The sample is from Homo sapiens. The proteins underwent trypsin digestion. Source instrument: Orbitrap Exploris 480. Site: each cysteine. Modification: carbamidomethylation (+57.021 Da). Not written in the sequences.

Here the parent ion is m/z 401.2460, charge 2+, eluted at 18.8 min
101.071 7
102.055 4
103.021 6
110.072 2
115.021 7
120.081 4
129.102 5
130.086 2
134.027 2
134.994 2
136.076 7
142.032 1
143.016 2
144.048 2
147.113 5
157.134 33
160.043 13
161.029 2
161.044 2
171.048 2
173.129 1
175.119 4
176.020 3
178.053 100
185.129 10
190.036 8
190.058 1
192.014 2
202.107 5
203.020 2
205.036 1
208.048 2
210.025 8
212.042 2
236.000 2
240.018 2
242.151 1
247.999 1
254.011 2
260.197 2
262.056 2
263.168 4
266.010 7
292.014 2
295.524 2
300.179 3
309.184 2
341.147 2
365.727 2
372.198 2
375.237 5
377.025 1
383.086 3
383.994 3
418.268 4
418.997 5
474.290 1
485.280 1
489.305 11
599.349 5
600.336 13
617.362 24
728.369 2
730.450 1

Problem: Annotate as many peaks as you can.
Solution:
mz,ion
101.071,Q immonium
129.102,y1-H2O+
130.086,y1-NH3+
147.113,y1+
157.134,a2+
185.129,b2+
260.197,y2+
300.179,y6-H2O++
309.184,y6++
365.727,y7++
418.268,y4+
489.305,y5+
599.349,y6-H2O+
600.336,y6-NH3+
617.362,y6+
730.450,y7+

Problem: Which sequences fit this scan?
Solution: ALQASALK [99%]

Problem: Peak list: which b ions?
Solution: b2.

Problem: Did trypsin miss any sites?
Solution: Missed sites: 0.

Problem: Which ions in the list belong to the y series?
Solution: y1, y2, y4, y5, y6 and y7.

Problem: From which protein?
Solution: Fructose-bisphosphate aldolase A (ALDOA, P04075), residues 305 to 312.